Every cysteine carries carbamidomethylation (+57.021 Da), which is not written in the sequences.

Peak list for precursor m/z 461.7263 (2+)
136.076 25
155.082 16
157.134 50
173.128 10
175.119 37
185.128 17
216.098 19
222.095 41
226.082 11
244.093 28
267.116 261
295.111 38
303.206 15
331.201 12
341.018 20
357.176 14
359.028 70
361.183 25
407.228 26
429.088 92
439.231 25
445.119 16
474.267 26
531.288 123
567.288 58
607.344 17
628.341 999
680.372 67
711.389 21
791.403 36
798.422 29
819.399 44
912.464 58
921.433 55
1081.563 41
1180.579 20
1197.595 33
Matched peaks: 175.119: y1, 361.183: y3, 474.267: y4, 531.288: y5, 628.341: y6, 791.403: y7, 295.111: b2, 267.116: a2, 155.082: internal PG, 157.134: internal IA-CO, 185.128: internal IA, 357.176: internal GIAD, 136.076: Imm-Y
Hits:
1. MYPGIADR [0.50]
2. MYPGLADR [0.50]

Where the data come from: Species sampled: Mus musculus. Sample conditions: material: CD4+ effector T cells; extract: Strep-Tactin affinity purification of PD-1 complexes. The protease used was trypsin. The spectra were recorded on Orbitrap Fusion Lumos. Fragments with a clear isotope pattern were recalculated as singly charged ions.